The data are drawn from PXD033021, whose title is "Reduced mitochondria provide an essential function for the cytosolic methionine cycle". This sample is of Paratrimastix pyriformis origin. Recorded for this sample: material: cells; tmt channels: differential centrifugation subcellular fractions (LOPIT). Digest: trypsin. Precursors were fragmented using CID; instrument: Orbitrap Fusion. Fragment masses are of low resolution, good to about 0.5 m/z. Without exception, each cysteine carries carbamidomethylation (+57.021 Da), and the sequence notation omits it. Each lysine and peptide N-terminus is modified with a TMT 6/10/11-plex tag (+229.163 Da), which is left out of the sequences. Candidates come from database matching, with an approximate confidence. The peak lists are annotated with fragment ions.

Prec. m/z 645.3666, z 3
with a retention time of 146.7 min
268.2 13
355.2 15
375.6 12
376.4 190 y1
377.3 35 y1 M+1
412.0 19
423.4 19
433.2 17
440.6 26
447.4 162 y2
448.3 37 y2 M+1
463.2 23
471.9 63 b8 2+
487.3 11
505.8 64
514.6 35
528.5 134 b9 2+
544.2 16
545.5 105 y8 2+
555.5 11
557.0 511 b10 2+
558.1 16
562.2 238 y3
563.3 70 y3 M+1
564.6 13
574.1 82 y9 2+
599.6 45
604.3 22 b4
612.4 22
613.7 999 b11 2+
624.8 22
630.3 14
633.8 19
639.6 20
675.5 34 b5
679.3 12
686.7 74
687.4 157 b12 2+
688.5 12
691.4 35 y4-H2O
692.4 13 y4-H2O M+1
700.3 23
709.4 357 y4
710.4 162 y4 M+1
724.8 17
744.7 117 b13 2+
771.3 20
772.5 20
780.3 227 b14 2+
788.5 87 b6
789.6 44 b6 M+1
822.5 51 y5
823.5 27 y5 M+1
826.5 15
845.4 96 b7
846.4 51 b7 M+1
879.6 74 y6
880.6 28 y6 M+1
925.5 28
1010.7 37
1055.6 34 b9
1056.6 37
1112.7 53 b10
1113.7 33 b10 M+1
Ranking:
1) MAGDALGPLGIFDAK (99%)
Formula: C82[13C]8H146N18[15N]2O24S; Theoretical neutral mass: 1933.0749 Da; Error: +1.6 ppm; Explained intensity: 85%; Bonds covered: 11 of 14; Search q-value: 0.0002; Protein: COP9 signalosome complex subunit 1 (PAPYR_806, A0ABQ8UWF7); Residues the ladder does not order: M1-D4